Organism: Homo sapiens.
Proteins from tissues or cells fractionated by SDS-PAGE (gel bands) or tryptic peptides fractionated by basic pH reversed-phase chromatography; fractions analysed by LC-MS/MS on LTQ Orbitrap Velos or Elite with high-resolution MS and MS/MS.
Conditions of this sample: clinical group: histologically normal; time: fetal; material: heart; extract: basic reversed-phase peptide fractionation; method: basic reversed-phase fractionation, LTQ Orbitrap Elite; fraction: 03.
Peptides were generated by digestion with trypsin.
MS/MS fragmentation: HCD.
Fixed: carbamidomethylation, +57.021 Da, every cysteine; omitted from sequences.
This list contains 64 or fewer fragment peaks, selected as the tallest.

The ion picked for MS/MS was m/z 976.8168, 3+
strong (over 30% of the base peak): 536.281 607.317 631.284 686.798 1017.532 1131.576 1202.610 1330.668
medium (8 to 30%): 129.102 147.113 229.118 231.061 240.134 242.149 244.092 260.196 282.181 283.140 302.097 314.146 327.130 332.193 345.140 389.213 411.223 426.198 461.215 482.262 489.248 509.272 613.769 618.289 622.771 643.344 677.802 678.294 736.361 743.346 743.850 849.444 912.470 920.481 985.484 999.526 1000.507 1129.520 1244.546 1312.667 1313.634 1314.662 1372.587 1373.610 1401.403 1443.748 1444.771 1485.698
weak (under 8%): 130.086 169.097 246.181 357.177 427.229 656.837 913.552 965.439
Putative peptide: DN[Deamidated]ANANKGTLEDQIIQANPALEAFGNAK
Posterior probability: 0.95
PTMs: deamidation on N2
Molecular formula: C124H198N36O46
Matched intensity: 79%
Cleavages seen: 18 of 27
Protein match: Myosin-6 (MYH6, P13533)
Taxon: Homo sapiens
Identified fragments:
1017.532 y10
1131.576 y11
686.798 b13^2
1202.610 y12
607.317 y6
536.281 y5
1330.668 y13
736.361 y7
1372.587 b13
849.444 y8
1313.634 y13-NH3
920.481 y9
1443.748 y14
242.149 int QI
129.102 y1-H2O
244.092 int DQ
622.771 b12^2
389.213 y4
678.294 b13-NH3^2
509.272 y10^2
302.097 b3
1244.546 b12
1000.507 y10-NH3
1129.520 b11
743.850 b14^2 isotope
1485.698 b14
147.113 y1
999.526 y10-H2O
314.146 int QAN
231.061 b2
743.346 b14^2
411.223 int PALE
613.769 b12-H2O^2
482.262 int PALEA
1312.667 y13-H2O
677.802 b13-H2O^2
282.181 int PAL
332.193 y3
283.140 int ANP
130.086 y1-NH3
357.177 int DQI
427.229 int IQAN
169.097 int PA
656.837 y13-H2O^2